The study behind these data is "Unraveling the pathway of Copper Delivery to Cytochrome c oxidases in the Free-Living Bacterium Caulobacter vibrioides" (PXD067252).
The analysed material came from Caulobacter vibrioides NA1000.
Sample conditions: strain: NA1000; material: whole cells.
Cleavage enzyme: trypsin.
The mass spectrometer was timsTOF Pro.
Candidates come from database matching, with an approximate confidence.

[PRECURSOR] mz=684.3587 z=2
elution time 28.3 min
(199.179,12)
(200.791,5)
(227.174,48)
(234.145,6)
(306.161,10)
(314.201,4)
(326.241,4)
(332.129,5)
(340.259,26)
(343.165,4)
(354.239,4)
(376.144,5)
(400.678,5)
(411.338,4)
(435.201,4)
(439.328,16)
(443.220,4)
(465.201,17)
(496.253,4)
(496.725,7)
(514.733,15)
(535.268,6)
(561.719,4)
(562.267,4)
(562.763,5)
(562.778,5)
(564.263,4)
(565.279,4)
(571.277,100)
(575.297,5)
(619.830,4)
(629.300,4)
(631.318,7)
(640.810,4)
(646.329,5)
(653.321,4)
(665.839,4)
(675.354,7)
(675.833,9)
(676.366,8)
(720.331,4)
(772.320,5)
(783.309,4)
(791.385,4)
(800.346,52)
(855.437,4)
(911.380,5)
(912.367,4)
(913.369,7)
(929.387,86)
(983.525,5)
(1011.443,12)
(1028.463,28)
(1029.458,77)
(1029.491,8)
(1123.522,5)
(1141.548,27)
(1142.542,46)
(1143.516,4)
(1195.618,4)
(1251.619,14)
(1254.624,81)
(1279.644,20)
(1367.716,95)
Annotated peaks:
y2	306.16
y3	443.22
y4	571.28
y5^2	343.17
y6	800.35
y6^2	400.68
y7	929.39
y7^2	465.20
y8	1028.46
y8^2	514.73
y9	1141.55
y10	1254.62
b2	227.17
b3	340.26
b4	439.33
y6-NH3	783.31
y7-H2O	911.38
y7-NH3	912.37
y8-NH3	1011.44
y9-H2O	1123.52
y9-H2O^2	562.27
y9-NH3^2	562.76
a2	199.18
p-H2O^2	675.35
p-NH3^2	675.83
p	1367.72
internal-LLV	326.24
Candidates:
1. ILLVEDNQHMR (very high)
Modifications: none; Elemental formula: C58H98N18O18S; Precursor error: +0.1 ppm; Matched intensity: 68%; Bond coverage: 9 of 10; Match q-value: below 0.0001; Protein match: Two-component receiver protein CleE (cleE, A0A0H3CCP9); Protein positions: 8-18; Residues the ladder does not order: M10-R11